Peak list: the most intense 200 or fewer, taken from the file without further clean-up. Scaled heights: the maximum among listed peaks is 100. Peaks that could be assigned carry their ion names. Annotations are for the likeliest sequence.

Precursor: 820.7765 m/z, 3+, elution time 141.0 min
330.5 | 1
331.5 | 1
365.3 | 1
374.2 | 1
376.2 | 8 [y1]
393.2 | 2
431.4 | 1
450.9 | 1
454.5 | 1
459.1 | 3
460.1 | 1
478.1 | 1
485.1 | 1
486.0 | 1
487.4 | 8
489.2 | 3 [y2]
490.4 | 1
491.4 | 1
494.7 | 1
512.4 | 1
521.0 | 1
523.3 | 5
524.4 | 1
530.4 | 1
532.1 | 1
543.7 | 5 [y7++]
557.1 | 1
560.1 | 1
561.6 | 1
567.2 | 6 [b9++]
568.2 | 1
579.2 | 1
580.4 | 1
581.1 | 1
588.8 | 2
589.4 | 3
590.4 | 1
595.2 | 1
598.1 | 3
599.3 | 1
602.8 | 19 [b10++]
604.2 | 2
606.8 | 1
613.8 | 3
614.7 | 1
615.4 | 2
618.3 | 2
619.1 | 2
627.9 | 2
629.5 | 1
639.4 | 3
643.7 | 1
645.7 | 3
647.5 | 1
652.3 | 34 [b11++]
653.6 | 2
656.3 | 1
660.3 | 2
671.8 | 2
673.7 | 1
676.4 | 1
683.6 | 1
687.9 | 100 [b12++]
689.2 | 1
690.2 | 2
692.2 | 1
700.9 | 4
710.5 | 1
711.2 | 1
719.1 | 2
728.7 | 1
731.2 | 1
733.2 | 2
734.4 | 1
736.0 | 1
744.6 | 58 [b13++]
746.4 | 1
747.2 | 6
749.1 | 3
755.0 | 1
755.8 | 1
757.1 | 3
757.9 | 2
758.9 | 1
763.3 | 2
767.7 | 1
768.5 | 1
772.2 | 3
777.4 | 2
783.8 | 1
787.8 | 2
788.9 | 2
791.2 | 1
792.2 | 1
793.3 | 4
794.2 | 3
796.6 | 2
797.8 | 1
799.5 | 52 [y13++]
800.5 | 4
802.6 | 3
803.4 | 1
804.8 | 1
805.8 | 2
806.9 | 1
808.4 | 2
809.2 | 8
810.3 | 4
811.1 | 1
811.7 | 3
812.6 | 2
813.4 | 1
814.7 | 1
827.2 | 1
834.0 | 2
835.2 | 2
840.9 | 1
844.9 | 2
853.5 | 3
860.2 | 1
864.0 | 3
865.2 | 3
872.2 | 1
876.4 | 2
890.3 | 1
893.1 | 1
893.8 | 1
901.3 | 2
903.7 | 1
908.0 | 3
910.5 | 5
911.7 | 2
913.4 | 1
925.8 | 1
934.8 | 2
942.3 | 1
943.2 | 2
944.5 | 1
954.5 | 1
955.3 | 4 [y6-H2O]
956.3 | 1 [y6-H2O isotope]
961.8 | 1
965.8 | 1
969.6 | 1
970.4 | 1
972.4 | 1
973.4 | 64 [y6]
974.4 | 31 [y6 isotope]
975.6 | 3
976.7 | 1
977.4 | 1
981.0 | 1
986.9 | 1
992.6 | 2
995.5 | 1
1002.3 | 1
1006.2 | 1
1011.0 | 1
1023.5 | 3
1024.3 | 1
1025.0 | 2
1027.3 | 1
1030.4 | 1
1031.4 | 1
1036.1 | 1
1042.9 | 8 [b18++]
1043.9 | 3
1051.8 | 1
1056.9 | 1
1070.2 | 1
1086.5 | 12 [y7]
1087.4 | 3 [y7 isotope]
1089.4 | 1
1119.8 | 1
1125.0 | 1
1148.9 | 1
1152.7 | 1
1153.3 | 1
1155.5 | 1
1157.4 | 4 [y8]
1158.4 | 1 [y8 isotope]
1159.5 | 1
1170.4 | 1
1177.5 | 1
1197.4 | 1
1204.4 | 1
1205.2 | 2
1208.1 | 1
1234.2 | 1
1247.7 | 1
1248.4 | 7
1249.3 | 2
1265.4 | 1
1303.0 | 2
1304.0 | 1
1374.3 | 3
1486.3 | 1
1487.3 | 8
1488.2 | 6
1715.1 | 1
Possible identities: {"(+229.16)-LTESSDEAAAVALPEEELK(+229.16)": "99%"}
Mods: a TMT 6/10/11-plex tag on the N-terminus and a TMT 6/10/11-plex tag on K19 | Formula: C101[13C]8H180N22[15N]2O39 | Monoisotopic mass: 2459.3049 Da | Precursor mass error: +1.1 ppm | Share of listed intensity explained: 56% | Cleavages seen: 8 of 18 | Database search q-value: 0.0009 | Protein match: Rab3 GTPase-activating protein catalytic subunit (Rab3gap1, A0A1D5RLG3) | Location: 904-922 | Measured neutral mass: 2459.308 Da | Residues whose order the peaks leave open: L1-D6, E7-A9, P14-E17

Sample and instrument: Organisms in this study: Homo sapiens and Mus musculus. Sample details: material: hippocampus; tmt channels: Ubqln2 knockout and wild type littermates mixed; method: TMT10-plex SPS-MS3, Orbitrap Fusion; fraction: 6. Protease: trypsin. Precursor fragmentation: CID. Fragments were measured at unit resolution, so match them within 0.5 m/z.